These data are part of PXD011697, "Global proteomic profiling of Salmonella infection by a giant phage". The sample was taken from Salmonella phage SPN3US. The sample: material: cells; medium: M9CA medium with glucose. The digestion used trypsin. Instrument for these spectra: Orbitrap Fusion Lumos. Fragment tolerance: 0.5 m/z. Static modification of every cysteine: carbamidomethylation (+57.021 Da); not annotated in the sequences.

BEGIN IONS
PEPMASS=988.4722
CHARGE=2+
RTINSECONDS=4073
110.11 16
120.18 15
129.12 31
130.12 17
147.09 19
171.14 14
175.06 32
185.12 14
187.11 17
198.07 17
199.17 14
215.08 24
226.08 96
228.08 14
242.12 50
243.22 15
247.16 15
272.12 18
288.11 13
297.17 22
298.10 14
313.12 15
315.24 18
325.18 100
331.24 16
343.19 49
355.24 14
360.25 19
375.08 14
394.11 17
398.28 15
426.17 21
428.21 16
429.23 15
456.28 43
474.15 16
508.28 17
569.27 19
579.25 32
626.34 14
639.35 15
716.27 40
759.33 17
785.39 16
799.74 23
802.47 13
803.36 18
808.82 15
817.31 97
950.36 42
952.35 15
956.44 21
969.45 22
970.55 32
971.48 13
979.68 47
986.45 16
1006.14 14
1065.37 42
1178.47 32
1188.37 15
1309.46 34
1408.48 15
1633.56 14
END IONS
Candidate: AGLTPQVMIDFSHANSCK
Conf.: confident
Mods: only the fixed ones
Precursor error: +0.3 ppm
Intensity explained: 48%
Bonds covered: 14 of 17
Neutral mass: 1974.930 Da
Peaks accounted for:
* 147.09 = y1
* 394.11 = y3
* 508.28 = y4
* 579.25 = y5
* 716.27 = y6
* 803.36 = y7
* 950.36 = y8
* 1065.37 = y9
* 1178.47 = y10
* 1309.46 = y11
* 1408.48 = y12
* 817.31 = y14++
* 129.12 = b2
* 242.12 = b3
* 343.19 = b4
* 785.39 = y7-H2O
* 325.18 = b4-H2O
* 315.24 = a4
* 639.35 = a7
* 979.68 = prec-H2O++
* 110.11 = imm. H
* 120.18 = imm. F